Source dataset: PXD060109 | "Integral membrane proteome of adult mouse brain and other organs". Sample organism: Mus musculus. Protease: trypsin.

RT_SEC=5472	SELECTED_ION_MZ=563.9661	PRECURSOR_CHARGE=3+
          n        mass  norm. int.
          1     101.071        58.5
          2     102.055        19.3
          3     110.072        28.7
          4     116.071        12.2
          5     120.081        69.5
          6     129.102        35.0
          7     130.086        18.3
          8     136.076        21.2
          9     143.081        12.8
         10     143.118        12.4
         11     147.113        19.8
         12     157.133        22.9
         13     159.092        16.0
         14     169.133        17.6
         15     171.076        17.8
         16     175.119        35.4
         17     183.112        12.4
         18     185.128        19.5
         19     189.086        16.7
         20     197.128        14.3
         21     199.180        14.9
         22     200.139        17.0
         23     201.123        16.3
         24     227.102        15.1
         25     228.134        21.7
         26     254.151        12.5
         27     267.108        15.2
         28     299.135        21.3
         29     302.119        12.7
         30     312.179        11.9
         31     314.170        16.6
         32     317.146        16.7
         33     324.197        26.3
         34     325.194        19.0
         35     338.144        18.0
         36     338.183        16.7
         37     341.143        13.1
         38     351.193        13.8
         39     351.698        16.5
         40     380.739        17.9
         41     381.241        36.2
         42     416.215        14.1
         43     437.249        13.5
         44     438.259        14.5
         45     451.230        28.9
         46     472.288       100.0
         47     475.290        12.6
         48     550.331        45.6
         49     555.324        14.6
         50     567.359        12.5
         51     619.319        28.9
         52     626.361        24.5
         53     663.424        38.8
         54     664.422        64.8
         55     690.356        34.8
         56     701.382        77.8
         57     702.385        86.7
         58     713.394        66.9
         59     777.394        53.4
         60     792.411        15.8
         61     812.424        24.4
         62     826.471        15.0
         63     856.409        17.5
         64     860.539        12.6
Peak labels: y1 +R at 175.119, y4 +PTV at 472.288, y5 +M(ox) at 619.319, y6 +A at 690.356, y7 +S at 777.394, b2 +ST at 189.086, b3 +Q at 317.146, b4 +V at 416.215, y4-NH3++ at 228.134, y5-CH4SO at 555.324, y6-CH4SO at 626.361, y7-CH4SO at 713.394, b2-H2O at 171.076, b3-H2O at 299.135, int ALE at 314.170, Q immonium at 101.071, E immonium at 102.055
Match: STQVALEALSAM(ox)PTVR (high, 99%)
Modifications: oxidation on M12
Monoisotopic mass: 1688.8767 Da
Mass error: -0.1 ppm
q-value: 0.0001
Source protein: Antigen peptide transporter 1 (Tap1, P21958)
Order not fixed by the main ion series: S1-T2, A5-L9, P13-V15
Likely interfering peptide: ISHLVLPVQPENTLK, charge 3, m/z 563.33; its peaks: y1 at 147.113, b2 at 201.123, b3 at 338.183, y4 at 475.290, b5 at 550.331, y6 at 701.382